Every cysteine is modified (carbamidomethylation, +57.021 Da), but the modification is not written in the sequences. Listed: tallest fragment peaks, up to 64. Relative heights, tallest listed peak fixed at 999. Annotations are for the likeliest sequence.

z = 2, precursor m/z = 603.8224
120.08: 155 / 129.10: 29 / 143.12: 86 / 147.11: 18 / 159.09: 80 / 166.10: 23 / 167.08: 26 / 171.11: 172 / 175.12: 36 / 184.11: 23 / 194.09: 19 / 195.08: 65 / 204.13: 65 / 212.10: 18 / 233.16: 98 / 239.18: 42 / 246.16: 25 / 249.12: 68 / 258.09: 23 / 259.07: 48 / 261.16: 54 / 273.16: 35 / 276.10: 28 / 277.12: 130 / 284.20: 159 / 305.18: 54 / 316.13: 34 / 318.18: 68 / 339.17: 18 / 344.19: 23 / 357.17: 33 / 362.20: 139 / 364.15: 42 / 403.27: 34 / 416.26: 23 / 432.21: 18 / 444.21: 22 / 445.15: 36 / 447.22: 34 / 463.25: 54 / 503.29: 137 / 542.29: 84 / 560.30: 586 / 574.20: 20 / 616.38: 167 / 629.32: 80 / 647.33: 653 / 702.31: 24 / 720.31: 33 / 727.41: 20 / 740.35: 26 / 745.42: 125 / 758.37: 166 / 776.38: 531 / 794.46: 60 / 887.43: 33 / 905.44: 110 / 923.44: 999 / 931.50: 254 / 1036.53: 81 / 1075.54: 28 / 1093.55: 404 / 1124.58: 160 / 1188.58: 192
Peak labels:
923.44,y9
647.33,b6
560.30,b5
776.38,y8
1093.55,y11
171.11,b2
758.37,y8-H2O
284.20,b3
120.08,imm(F)
362.20,y4
277.12,internal FE
905.44,y9-H2O
233.16,internal IF-CO
143.12,a2
542.29,b5-H2O
1036.53,y10
629.32,b6-H2O
318.18,internal GIF
249.12,internal FE-CO
204.13,y2
305.18,y3
261.16,internal IF
463.25,y5
364.15,internal FES
447.22,internal GIFE
357.17,internal PTGT
129.10,y1-H2O
1075.54,y11-H2O
344.19,y4-H2O
147.11,y1
First choice: IGIFESPTGTGK
Estimated confidence: near certain, 99%
Mods: none; Mass error: +0.9 ppm; Matched intensity: 73%; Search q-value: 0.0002; Stretches of unproven order: none

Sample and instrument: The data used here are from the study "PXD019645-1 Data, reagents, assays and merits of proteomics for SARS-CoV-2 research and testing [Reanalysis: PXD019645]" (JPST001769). Digestion: trypsin. Mass spectrometer used: Orbitrap Fusion Lumos.